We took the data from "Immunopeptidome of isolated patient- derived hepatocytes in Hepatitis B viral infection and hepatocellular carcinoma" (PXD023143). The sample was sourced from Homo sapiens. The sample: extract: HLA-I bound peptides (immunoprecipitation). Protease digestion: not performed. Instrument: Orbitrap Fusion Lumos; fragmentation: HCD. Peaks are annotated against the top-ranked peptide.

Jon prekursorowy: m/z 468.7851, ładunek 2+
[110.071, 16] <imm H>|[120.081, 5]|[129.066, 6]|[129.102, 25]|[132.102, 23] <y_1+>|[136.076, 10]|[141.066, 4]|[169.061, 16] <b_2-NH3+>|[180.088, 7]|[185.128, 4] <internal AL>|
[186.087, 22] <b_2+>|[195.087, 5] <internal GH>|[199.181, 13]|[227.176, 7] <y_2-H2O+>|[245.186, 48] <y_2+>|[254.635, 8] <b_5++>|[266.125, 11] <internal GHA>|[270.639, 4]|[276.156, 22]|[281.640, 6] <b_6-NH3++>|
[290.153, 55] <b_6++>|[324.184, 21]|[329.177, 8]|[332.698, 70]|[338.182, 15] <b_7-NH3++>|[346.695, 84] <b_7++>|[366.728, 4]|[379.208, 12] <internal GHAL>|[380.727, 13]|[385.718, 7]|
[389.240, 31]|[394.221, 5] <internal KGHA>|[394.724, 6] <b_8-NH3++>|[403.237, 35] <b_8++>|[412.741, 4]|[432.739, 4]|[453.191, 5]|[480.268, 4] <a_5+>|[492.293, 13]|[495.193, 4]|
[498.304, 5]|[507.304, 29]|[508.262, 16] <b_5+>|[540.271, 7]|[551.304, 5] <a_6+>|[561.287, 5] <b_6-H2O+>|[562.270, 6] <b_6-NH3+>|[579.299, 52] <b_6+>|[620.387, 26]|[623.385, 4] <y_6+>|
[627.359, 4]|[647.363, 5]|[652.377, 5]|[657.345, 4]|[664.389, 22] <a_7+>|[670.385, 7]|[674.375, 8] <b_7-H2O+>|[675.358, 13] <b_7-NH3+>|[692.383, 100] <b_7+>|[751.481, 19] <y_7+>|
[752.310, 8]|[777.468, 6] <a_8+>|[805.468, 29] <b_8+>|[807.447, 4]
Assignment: GQKGHALLI
How sure: 99%
Molecular formula: C42H73N13O11; Error: +0.4 ppm; Explained intensity: 63%; Bond coverage: 6 of 8; Taxon: Homo sapiens; Neutral mass: 935.556 Da